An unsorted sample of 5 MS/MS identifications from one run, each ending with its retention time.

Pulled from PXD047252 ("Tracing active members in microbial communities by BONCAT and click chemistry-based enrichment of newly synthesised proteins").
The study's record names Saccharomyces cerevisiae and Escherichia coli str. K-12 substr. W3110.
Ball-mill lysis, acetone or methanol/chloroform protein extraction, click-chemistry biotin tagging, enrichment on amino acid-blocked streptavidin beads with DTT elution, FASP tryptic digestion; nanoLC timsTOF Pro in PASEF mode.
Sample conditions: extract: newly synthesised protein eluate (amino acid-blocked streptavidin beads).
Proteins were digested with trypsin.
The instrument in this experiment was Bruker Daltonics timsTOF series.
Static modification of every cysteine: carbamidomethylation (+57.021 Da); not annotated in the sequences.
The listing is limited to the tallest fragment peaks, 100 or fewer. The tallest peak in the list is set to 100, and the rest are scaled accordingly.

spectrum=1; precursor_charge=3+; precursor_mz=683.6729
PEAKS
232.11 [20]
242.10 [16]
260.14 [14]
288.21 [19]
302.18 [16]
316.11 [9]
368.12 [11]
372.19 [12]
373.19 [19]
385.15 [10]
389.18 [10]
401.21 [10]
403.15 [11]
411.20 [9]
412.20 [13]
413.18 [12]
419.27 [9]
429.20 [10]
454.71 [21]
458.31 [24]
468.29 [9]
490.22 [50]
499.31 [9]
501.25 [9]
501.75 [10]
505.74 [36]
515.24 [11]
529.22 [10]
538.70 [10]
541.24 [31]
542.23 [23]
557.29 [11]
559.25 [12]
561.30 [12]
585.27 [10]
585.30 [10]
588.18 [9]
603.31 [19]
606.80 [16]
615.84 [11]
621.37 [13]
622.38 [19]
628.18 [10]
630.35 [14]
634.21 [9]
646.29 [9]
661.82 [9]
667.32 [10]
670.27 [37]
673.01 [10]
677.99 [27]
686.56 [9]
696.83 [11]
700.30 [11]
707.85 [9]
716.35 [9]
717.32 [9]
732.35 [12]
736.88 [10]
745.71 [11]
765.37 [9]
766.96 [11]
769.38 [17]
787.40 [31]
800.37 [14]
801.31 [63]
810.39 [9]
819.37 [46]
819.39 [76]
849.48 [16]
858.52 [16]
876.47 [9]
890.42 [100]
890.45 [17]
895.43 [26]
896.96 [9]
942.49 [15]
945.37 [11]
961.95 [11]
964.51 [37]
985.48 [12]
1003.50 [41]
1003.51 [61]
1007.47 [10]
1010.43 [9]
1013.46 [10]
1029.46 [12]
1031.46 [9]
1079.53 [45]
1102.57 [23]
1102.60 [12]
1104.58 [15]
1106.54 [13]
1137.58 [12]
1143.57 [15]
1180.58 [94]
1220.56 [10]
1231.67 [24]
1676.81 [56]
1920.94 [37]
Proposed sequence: QMLGEEMKVIASELGEER
Confidence in the match: 99%
Marked peaks:
- a2, 232.11
- b2-H2O, 242.10
- int(GEE), 316.11
- b3, 373.19
- b4-H2O, 412.20
- b4-NH3, 413.18
- int(LGEE), 429.20
- y4, 490.22
- b9-NH3++, 515.24
- b5-H2O, 541.24
- b5-NH3, 542.23
- b5, 559.25
- y5-H2O, 585.30
- y5, 603.31
- b11-H2O++, 606.80
- y11++, 615.84
- b6-H2O, 670.27
- precursor-NH3+++, 677.99
- y6, 732.35
- y13-H2O++, 736.88
- y14++, 810.39
- y7, 819.39
- y8, 890.42
- y9-H2O, 985.48
- y9, 1003.51
- b9-NH3, 1029.46
- y10, 1102.57
- y15, 1676.81
- y17, 1920.94
Recorded at 40.4 min

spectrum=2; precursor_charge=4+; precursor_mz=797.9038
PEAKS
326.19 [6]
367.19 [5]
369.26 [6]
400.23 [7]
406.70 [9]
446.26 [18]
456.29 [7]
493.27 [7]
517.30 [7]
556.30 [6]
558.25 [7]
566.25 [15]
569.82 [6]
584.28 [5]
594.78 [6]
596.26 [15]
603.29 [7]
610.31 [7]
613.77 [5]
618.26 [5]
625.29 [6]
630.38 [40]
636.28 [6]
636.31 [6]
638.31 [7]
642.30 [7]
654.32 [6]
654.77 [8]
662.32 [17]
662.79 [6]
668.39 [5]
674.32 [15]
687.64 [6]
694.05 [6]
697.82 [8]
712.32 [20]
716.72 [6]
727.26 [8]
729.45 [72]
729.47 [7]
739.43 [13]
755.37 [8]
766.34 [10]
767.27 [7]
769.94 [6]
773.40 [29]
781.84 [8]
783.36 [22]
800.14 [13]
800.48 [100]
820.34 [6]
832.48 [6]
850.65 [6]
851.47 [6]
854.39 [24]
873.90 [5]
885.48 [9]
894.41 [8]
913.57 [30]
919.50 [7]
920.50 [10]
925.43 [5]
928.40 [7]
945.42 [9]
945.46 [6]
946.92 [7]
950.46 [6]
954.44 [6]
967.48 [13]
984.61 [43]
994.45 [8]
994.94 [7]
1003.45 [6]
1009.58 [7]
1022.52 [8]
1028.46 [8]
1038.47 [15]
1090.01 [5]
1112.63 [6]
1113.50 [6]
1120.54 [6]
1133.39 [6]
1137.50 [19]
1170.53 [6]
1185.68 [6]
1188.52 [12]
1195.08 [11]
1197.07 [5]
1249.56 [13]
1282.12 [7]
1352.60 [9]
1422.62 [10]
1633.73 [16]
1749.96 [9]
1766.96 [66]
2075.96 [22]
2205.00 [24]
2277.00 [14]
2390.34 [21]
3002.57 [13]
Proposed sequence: AKGMNTAVGDEGGYAPNLGSNAEALAVIAEAVK
Confidence in the match: 99%
Marked peaks:
- b9-H2O++, 406.70
- y4, 446.26
- y5, 517.30
- b12++, 566.25
- b13++, 594.78
- b6, 603.29
- y6, 630.38
- b7, 674.32
- y7, 729.45
- b8, 773.40
- y8, 800.48
- b18++, 873.90
- y9, 913.57
- y19++, 919.50
- b10, 945.46
- y10, 984.61
- b21-NH3++, 994.45
- b22++, 1038.47
- b12-H2O, 1113.50
- b13-H2O, 1170.53
- b13, 1188.52
- b25++, 1195.08
- b15, 1422.62
- b17, 1633.73
- y18-NH3, 1749.96
- y18, 1766.96
- b22, 2075.96
- b23, 2205.00
Recorded at 44.5 min

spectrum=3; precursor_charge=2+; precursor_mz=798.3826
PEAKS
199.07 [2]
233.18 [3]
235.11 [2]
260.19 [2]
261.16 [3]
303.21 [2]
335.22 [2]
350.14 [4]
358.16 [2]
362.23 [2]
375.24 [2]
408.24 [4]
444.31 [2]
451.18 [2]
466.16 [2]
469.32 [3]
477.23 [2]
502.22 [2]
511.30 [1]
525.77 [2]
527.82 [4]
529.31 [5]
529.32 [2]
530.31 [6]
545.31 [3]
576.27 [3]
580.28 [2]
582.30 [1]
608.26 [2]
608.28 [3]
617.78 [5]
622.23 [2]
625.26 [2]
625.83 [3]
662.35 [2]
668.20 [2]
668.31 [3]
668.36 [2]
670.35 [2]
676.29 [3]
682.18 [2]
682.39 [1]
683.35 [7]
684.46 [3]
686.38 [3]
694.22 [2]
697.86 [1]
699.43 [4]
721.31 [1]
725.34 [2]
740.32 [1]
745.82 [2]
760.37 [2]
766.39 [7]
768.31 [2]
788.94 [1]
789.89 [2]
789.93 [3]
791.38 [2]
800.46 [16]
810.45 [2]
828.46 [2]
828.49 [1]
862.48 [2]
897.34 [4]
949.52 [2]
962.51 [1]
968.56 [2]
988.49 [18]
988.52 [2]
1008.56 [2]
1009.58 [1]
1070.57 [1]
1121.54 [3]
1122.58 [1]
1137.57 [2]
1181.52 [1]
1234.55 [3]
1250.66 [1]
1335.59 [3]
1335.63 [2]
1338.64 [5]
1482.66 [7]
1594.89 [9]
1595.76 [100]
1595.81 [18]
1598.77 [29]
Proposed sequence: LFTDMCEGLPEKR
Confidence in the match: 99%
Marked peaks:
- b2, 261.16
- y2, 303.21
- b4, 477.23
- y4-H2O, 511.30
- y4, 529.31
- a5, 580.28
- b5, 608.28
- y10++, 617.78
- y11++, 668.31
- y6-NH3, 682.39
- b6, 768.31
- y7-H2O, 810.45
- y7, 828.46
- b7, 897.34
- y8, 988.49
- y10, 1234.55
- y11, 1335.59
- y12, 1482.66
- precursor, 1595.76
Recorded at 28.0 min

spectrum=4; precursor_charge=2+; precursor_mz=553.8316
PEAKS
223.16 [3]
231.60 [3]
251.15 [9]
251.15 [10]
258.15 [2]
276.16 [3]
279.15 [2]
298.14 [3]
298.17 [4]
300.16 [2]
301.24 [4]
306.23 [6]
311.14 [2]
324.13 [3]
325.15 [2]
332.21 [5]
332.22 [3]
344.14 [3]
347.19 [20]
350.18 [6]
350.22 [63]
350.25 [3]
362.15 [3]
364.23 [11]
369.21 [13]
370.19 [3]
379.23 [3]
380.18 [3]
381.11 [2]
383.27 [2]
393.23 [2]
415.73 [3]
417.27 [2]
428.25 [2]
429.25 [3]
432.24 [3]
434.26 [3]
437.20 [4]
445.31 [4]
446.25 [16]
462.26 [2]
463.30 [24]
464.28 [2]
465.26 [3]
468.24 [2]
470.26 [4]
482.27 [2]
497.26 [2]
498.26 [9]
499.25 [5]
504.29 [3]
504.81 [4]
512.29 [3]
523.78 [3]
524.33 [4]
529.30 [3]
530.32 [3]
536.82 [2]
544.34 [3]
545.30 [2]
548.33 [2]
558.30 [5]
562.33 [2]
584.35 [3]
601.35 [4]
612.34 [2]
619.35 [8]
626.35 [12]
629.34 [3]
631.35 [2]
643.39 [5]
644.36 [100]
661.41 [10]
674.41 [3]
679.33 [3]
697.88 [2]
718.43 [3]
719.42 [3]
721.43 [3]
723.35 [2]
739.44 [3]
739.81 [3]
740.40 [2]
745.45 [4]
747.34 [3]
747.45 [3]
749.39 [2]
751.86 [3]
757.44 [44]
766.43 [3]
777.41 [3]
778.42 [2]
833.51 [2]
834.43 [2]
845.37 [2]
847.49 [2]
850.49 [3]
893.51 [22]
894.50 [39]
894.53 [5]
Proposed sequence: VLHLPTVAEK
Confidence in the match: 99%
Marked peaks:
- y2-H2O, 258.15
- y2, 276.16
- int(PTV), 298.17
- int(VAE), 300.16
- b3-H2O, 332.21
- y3, 347.19
- b3, 350.22
- int(LHL), 364.23
- int(PTVA), 369.21
- y7++, 379.23
- y4-H2O, 428.25
- y4, 446.25
- b4, 463.30
- int(PTVAE), 498.26
- y9++, 504.29
- y5-H2O, 529.30
- y6-H2O, 626.35
- b6-H2O, 643.39
- y6, 644.36
- b6, 661.41
- y7-H2O, 739.44
- y7, 757.44
- y8, 894.50
Recorded at 24.8 min

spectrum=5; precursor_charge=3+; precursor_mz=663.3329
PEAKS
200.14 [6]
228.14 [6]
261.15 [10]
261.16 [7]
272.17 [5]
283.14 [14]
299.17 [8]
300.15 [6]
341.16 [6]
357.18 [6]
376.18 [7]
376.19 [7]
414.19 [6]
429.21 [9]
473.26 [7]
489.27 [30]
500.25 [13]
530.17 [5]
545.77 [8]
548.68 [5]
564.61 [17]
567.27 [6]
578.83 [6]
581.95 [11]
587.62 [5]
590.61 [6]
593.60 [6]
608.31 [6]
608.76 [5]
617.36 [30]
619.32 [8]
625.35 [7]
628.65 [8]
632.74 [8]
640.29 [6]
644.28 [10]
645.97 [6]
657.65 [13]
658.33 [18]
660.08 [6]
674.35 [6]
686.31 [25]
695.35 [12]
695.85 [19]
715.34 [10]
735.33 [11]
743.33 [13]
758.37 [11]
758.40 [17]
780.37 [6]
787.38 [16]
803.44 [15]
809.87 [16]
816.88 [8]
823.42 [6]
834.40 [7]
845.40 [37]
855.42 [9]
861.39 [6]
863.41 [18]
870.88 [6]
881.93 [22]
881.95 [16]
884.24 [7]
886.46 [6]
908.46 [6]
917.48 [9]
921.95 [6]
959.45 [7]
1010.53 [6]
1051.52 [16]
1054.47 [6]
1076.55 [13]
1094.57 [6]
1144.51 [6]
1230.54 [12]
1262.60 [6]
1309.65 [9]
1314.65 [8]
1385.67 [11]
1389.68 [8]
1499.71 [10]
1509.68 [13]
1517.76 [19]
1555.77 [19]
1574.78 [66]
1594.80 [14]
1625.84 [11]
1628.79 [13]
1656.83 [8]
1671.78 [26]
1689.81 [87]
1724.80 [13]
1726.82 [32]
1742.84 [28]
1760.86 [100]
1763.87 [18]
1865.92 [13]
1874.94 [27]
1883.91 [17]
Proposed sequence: NLADGKGAADGTNWKIDNK
Confidence in the match: 99%
Marked peaks:
- a2, 200.14
- b2, 228.14
- y2, 261.16
- b3, 299.17
- int(LADG), 357.18
- y3, 376.18
- y4, 489.27
- y17+++, 587.62
- y5, 617.36
- precursor-NH3+++, 657.65
- y12-NH3++, 658.33
- b14++, 686.31
- y13++, 695.35
- y13++ M+1, 695.85
- y6, 803.44
- y16++, 845.40
- b17-H2O++, 855.42
- y7, 917.48
- b12-NH3, 1054.47
- y12-H2O, 1314.65
- y13, 1389.68
- b15, 1499.71
- y14, 1517.76
- y15, 1574.78
- b16-H2O, 1594.80
- y16-H2O, 1671.78
- y16, 1689.81
- y17-H2O, 1742.84
- y17, 1760.86
Recorded at 20.4 min